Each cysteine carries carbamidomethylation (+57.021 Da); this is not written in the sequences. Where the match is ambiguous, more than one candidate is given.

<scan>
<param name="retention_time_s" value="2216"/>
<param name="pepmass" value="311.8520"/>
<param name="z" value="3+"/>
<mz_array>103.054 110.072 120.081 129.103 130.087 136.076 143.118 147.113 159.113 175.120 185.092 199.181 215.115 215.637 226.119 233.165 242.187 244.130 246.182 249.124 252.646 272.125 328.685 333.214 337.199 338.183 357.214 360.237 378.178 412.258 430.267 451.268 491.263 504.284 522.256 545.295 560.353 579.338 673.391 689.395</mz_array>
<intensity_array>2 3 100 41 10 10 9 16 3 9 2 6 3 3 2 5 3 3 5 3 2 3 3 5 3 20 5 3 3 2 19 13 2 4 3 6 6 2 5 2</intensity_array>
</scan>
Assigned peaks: imm(F) 120.081 | y1-18 129.103 | y4 430.267 | y1 147.113 | y1-17 130.087 | y5 545.295 | internal LKD 357.214 | y6 673.391 | y2 246.182 | y3 333.214 | a2 233.165 | b4 504.284 | y6^2+ 337.199 | y6-17^2+ 328.685 | internal LK 242.187 | y4^2+ 215.637 | b4-17^2+ 244.130 | internal PS 185.092 | b4^2+ 252.646 | y4-18 412.258
Peptide call: FLKDPSVK
Confidence in the match: confident, 99%
PTMs: none
Precursor error: +1.1 ppm
Intensity explained: 69%
Cleavages seen: 6 of 7
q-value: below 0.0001
Protein's organism: Bombyx mori

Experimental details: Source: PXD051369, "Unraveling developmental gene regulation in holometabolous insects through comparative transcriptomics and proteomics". Sample: Bombyx mori. Sample conditions: material: whole animal; time: pupa, day 3 post-pupation; stage: pupa. The peptides come from proteins digested with trypsin. The instrument was Orbitrap Exploris 480, and the fragmentation method was HCD.